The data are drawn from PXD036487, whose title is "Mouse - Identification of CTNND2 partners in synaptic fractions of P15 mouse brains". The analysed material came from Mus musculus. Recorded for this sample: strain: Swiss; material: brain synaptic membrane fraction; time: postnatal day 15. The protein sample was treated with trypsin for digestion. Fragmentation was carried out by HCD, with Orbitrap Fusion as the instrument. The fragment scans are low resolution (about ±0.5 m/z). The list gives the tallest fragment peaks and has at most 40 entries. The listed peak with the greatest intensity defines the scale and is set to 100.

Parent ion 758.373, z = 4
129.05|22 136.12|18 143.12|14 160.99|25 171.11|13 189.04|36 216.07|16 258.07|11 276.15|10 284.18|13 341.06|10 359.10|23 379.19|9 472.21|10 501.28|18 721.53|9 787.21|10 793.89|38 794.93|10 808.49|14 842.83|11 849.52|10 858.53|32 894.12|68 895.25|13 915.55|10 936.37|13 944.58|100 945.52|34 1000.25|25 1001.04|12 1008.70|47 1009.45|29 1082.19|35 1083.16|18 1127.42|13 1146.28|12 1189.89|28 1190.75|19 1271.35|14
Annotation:
721.53	y6
793.89	y13++
858.53	y14++ +E
894.12	y15++ +A
944.58	y16++ +T
1008.70	y17++ +Q
1082.19	y18++ +F
1146.28	y19++ +Q
1189.89	y20++ +S
1271.35	y21++ +Y
189.04	b2 +ST
276.15	b3 +S
1009.45	b18++
129.05	y1-H2O
849.52	y14-H2O++
171.11	b2-H2O
359.10	b4-H2O
472.21	b5-H2O
160.99	a2
258.07	b3-H2O or y2-NH3
136.12	imm(Y)
Top candidate: STSTLYSQFQTAESENRSYEGILYKK
ID confidence: 0.99
PTMs: none | Elemental formula: C133H204N34O47 | Bonds covered: 13 of 25 | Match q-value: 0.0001 | Protein match: Myotubularin-related protein 5 (Sbf1, Q6ZPE2) | Position in protein: 1746-1771 | Species: Mus musculus | Stretches of unproven order: S1-T2, T4-L5, S14-S18, Y19-E20, G21-K26